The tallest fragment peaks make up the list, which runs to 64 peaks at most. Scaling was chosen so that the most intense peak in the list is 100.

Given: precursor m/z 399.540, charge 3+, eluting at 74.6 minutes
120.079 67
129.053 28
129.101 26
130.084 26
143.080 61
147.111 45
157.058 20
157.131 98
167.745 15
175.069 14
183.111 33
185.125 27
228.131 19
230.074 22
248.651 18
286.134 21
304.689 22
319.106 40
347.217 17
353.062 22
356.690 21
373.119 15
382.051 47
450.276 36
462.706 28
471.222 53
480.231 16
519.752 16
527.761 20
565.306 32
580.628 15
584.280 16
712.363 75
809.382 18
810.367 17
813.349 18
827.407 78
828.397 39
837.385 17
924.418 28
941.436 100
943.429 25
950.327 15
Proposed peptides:
1. AALNDFDRFK - 99%
Cleavages seen: 6 of 9
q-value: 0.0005
Precursor neutral mass: 1195.598 Da
Residues the ladder does not order: N4-D5, R8-F9
Fragment annotation: 147.111: y1; 450.276: y3; 565.306: y4; 712.363: y5; 356.690: y5++; 941.436: y7; 471.222: y7++; 527.761: y8++; 143.080: b2; 129.101: y1-H2O; 130.084: y1-NH3; 809.382: y6-H2O; 810.367: y6-NH3; 924.418: y7-NH3; 462.706: y7-NH3++; 157.131: int AL-CO; 185.125: int AL; 228.131: int LN; 230.074: int ND; 120.079: imm. F

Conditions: Sample details: organism: Nicotiana benthamiana. Cleaved with trypsin. Mass spectrometer: Orbitrap Exploris 480. Fragmentation method: HCD.